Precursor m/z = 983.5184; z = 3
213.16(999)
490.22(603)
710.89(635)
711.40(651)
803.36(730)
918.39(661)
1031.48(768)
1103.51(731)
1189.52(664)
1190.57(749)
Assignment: VLTGGTDVHLVLVDLVQSALDGQQAEDR - 0.60; or another sequence or form - 0.40
Measured neutral mass: 2947.533 Da
Labelled peaks: 490.22 = y4; 803.36 = y7; 918.39 = y8; 1031.48 = y9; 213.16 = b2

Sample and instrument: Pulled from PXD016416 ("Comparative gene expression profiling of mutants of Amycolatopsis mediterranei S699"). Source species: Amycolatopsis mediterranei S699. Conditions of this sample: material: cells. Peptides were generated by digestion with trypsin. Acquisition was done on Q Exactive.